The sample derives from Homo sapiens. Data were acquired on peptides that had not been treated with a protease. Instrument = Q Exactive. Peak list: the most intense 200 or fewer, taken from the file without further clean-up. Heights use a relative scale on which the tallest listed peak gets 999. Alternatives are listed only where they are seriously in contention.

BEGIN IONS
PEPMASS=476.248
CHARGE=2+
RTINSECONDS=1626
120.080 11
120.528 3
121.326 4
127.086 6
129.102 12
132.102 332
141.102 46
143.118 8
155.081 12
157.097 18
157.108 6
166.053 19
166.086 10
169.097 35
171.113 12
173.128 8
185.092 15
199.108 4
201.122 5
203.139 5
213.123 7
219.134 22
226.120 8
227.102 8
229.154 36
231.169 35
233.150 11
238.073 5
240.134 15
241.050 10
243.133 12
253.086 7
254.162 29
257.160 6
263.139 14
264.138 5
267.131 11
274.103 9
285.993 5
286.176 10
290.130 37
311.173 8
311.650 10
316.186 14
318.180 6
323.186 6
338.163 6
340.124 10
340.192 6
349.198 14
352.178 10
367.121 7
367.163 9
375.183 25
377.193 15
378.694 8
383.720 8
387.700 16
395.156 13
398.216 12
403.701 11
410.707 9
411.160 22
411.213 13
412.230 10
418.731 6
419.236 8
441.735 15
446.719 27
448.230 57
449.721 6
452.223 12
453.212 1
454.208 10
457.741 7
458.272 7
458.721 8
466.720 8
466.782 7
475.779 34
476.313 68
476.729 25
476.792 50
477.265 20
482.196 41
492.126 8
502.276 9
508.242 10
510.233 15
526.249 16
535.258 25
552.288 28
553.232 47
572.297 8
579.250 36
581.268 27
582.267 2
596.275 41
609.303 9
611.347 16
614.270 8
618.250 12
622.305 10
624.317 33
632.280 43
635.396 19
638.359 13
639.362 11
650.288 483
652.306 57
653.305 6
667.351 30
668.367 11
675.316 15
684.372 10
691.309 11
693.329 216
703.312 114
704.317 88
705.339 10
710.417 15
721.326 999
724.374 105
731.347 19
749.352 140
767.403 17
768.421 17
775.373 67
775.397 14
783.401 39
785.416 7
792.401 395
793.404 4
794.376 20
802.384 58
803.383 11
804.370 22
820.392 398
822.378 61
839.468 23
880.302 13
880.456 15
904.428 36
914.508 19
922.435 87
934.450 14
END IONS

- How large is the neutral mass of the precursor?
  950.481 Da, which is the difference m/z − 1.00728 multiplied by 2.

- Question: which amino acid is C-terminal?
  L/I, that is, leucine or isoleucine.

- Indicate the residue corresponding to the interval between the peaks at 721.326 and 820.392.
  The match is valine (V): gap 99.066, residue mass 99.068.

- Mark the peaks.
  132.102: y1 +L, 231.169: y2 +V, 783.401: y8, 880.456: y9 +P, 169.097: b2 +AP, 240.134: b3 +A, 311.173: b4 +A, 448.230: b5 +H, 535.258: b6 +S, 650.288: b7 +D, 721.326: b8 +A, 820.392: b9 +V, 632.280: b7-18, 703.312: b8-18, 802.384: b9-18, 141.102: a2, 693.329: a8, 792.401: a9, 143.118: int. AV-28, 171.113: int. AV, 274.103: int. SDA, 340.124: int. HSD, 377.193: int. PAAH, 411.160: int. AHSD, 579.250: int. PAAHSD, 704.317: b8-18 isotope, 793.404: a9 isotope, 803.383: b9-18 isotope

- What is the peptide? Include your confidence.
  APAAHSDAVL (prob. 0.95)

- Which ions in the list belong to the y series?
  y1, y2, y8 and y9.

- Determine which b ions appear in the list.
  b2, b3, b4, b5, b6, b7, b8 and b9.

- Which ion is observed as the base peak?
  You are looking at b8 at m/z 721.326, which corresponds to the first 8 residues (APAAHSDA), charge 1+.

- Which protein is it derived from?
  Rab3 GTPase-activating protein catalytic subunit (RAB3GAP1, Q15042), residues 131 to 140.